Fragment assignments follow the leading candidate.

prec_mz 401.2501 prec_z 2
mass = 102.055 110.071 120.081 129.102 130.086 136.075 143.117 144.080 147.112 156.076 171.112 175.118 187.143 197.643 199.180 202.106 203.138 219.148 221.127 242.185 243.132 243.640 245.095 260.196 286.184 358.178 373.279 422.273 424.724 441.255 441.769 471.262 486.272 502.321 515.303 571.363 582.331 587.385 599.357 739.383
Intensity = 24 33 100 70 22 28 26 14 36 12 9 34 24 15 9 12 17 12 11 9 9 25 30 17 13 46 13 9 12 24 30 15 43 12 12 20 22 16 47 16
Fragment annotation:
* 203.14 = y2 +LA
* 242.19 = b2 +KL
* 486.27 = b4 +PM[+15.9949]
* 243.64 = b4^2
* 599.36 = b5 +I
* 422.27 = b4-CH4SO
* 582.33 = b5-NH3
* 571.36 = a5
Candidate: KLPM[+15.9949]ILA
Estimated confidence: very likely, 90%
Modifications: oxidation on M4
Formula: C37H68N8O9S
Calculated mass: 800.4830 Da
Error: +3.3 ppm
Intensity explained: 20%
Backbone bonds with an ion: 3 of 6
Cleavage: one end was not made by the enzyme
Residues the ladder does not order: K1-L2, P3-M4, L6-A7

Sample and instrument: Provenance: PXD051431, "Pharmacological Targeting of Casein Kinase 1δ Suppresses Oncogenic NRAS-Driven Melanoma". Source organism: Homo sapiens. Proteins were digested with trypsin. Instrument: Q Exactive (fragmentation by HCD).